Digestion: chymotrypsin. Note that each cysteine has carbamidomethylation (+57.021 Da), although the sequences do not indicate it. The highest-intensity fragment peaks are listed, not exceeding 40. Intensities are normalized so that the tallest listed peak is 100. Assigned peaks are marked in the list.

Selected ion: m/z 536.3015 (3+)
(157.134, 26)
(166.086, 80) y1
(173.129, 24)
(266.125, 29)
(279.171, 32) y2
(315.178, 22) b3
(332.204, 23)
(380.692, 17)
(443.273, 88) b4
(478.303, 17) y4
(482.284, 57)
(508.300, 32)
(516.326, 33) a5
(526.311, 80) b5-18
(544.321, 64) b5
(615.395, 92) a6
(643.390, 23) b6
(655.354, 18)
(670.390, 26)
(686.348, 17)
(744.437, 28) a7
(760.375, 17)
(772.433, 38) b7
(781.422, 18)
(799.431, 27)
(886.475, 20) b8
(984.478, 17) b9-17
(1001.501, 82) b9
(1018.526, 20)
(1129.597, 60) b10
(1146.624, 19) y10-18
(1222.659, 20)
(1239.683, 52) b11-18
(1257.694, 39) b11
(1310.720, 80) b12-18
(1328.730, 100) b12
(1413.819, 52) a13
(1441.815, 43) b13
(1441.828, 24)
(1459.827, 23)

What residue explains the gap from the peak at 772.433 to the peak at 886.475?
The residue mass of asparagine (N) is 114.043, which matches the gap of 114.042.

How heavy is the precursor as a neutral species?
From (m/z − 1.00728) × 3 we get 1605.883 Da.

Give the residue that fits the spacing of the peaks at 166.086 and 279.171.
The separation is 113.085, consistent with leucine or isoleucine (L/I) at residue mass 113.084.

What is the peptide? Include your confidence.
RASKTVENDKKALF [near certain]

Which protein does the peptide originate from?
Ribosome production factor 2 homolog (Y54E10A.10, Q9N3F0), residues 19 to 32.

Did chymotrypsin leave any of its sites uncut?
The number of missed sites is 1: after L13.

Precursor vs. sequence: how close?
We calculate m/z 536.3019, so the error is -0.7 ppm.